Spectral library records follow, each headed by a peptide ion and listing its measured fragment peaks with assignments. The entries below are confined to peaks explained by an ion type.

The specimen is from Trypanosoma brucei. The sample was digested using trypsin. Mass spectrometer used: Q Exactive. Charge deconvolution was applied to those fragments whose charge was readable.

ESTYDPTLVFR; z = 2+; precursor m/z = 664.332
102.055 8 a1
120.081 50 imm(F)
136.076 97 imm(Y)
175.119 23 y1
189.087 10 a2
199.071 12 b2-H2O
300.119 9 b3-H2O
322.188 10 y2
366.723 10 y6++
380.143 11 int(TYD)
421.254 9 y3
732.440 100 y6
847.473 25 y7
1010.533 12 y8
Conf.: very strong

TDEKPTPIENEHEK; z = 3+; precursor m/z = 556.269
102.055 11 imm(E)
110.072 12 imm(H)
129.103 100 y1-H2O
130.087 13 y1-NH3
147.113 20 y1
171.113 7 int(PT-CO)
189.087 18 a2
199.108 8 int(PT)
217.082 33 b2
258.145 11 y2-H2O
267.109 7 int(EH)
276.155 7 y2
346.124 7 b3
413.215 21 y3
510.194 9 int(ENEH)
571.271 8 b5
597.291 8 y10++
654.305 12 b6-H2O
656.302 35 y5
672.321 37 b6
741.380 10 a7
751.363 20 b7-H2O
767.333 25 y6-H2O
768.315 10 y6-NH3
769.373 18 b7
785.342 76 y6
898.430 19 y7
995.481 79 y8
1193.582 19 y10
1321.679 9 y11
1450.713 6 y12
Conf.: very strong

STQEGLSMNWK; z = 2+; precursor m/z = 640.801
101.071 71 imm(Q)
102.056 15 imm(E)
129.103 61 y1-H2O
130.087 25 y1-NH3
147.113 37 y1
159.092 19 imm(W)
161.092 29 a2
171.076 40 b2-H2O
189.087 25 b2
299.136 26 b3-H2O
333.123 11 int(SMN)
333.191 26 y2
447.236 28 y3
578.275 22 y4
665.309 74 y5
835.415 100 y7
946.444 17 y8-H2O
964.457 42 y8
1074.506 56 y9-H2O
1075.486 25 y9-NH3
Conf.: very strong

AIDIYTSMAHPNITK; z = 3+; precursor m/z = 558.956
104.053 7 imm(M)
110.072 29 imm(H)
129.103 34 y1-H2O
130.086 18 y1-NH3
136.076 46 imm(Y)
147.113 21 y1
157.134 100 a2
185.129 29 b2
201.124 46 int(ID-CO)
212.103 6 int(PN)
229.118 25 int(ID)
248.161 10 y2
265.118 6 int(YT)
300.156 27 b3
325.186 5 int(PNI)
342.203 5 int(IDI)
572.342 49 y5
705.344 6 b13-H2O++
709.398 12 y6
780.436 14 y7
998.511 43 y9
1099.559 35 y10
1262.620 23 y11
1490.724 7 y13
Conf.: very strong

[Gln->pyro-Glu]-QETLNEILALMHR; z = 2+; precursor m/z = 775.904
101.072 11 imm(Q)
102.055 13 imm(E)
104.053 16 imm(M)
110.072 33 imm(H)
157.133 9 int(LA-CO)
175.119 62 y1
185.128 8 int(LA)
187.144 13 int(TL-CO)
197.129 8 int(TL-H2O)
215.140 22 int(TL)
226.082 9 int(NE-H2O)
228.135 27 int(LN)
243.134 7 int(EI)
244.093 17 int(NE)
312.181 12 y2
342.130 9 b3
427.218 7 a4
437.207 6 b4-H2O
443.222 30 y3
455.214 13 b4
556.305 13 y4
627.341 70 y5
698.298 61 b6
740.427 100 y6
853.506 50 y7
982.549 13 y8
1096.579 41 y9
Conf.: very strong

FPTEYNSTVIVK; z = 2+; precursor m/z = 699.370
102.056 4 imm(E)
120.081 52 imm(F)
129.103 30 y1-H2O
130.087 22 y1-NH3
136.076 13 imm(Y)
147.113 44 y1
171.113 16 int(PT-CO)
181.097 10 int(PT-H2O)
199.108 20 int(PT)
203.103 7 int(TE-CO)
213.087 4 int(TE-H2O)
217.134 42 a2
228.171 6 y2-H2O
231.098 10 int(TE)
245.129 28 b2
246.182 42 y2
310.139 13 int(PTE-H2O)
328.151 12 int(PTE)
346.177 12 b3
359.266 21 y3
457.208 5 b4-H2O
458.335 8 y4
475.222 9 b4
491.213 8 int(PTEY)
559.382 4 y5
568.309 5 y10-H2O++
605.255 5 int(PTEYN)
646.414 13 y6
760.458 31 y7
922.397 13 b8-H2O
923.526 53 y8
1021.457 13 b9-H2O
1039.474 14 b9
1052.565 50 y9
1153.613 85 y10
1232.646 6 y11-H2O
1250.664 100 y11
1397.736 49 p
Conf.: very strong